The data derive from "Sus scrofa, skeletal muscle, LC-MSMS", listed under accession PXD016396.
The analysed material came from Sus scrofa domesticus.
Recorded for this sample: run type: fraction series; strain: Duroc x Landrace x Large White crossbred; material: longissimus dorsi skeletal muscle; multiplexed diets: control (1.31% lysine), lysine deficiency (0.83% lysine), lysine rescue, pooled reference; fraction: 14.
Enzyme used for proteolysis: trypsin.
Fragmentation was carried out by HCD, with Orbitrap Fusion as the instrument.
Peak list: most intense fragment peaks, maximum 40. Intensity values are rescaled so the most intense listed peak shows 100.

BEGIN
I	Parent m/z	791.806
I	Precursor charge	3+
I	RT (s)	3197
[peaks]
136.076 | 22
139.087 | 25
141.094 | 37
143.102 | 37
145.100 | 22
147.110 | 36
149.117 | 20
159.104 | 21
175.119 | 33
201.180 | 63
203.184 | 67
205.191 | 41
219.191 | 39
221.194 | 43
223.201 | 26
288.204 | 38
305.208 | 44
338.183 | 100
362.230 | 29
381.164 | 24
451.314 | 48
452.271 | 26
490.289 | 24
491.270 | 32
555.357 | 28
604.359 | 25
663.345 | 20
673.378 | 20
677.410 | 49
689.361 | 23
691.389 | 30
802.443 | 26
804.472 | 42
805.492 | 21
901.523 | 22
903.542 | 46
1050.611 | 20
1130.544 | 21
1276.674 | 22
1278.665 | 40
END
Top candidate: [iTRAQ8plex]-GELSLVFVDK[iTRAQ8plex]PEK[iTRAQ8plex]
Probability: 99%
Chemical formula: C88[13C]21H181N24[15N]3O30 | Share of listed intensity explained: 27% | Bond coverage: 10 of 12 | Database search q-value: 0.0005 | Protein match: Long-chain-fatty-acid--CoA ligase (ACSL1, A0A0B8S0C6) | Residues: 194-206 | Measured neutral mass: 2372.396 Da
Labelled peaks:
362.23  b1
451.31  y1
491.27  b2
555.36  y4^2+
604.36  b3
673.38  b4-18
677.41  y3
691.39  b4
804.47  b5
903.54  b6
1050.61  b7